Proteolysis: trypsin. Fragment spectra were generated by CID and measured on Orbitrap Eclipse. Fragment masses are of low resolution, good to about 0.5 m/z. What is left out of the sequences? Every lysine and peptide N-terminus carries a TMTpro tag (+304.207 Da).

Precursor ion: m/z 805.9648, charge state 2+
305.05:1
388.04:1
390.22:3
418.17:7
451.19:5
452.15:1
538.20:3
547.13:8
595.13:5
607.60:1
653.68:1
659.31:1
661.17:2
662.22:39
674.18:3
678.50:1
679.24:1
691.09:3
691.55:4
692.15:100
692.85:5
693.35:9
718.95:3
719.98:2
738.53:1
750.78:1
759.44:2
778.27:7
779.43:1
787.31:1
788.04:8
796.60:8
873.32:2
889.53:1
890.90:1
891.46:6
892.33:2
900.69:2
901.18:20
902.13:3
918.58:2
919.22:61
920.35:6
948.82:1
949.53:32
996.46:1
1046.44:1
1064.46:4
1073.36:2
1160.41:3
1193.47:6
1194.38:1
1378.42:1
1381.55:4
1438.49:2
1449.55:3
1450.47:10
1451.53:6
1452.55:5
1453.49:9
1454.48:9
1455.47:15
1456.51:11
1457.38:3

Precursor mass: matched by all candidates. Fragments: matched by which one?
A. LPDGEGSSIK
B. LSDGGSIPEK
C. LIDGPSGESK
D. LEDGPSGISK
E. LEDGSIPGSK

Choice E (LEDGSIPGSK).

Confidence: 99%
Interpreted peaks: 390.22 a1 | 418.17 b1 | 451.19 y1 | 452.15 y1 M+1 | 538.20 y2 | 547.13 b2 | 595.13 y3 | 662.22 b3 | 674.18 y4-H2O | 691.09 a4 | 692.15 y4 | 778.27 a5 | 796.60 precursor-H2O(2+) | 891.46 a6 | 901.18 b6-H2O | 902.13 b6-H2O M+1 | 919.22 b6 | 920.35 b6 M+1 | 949.53 y7 | 1064.46 y8 | 1160.41 b9 | 1193.47 y9 | 1194.38 y9 M+1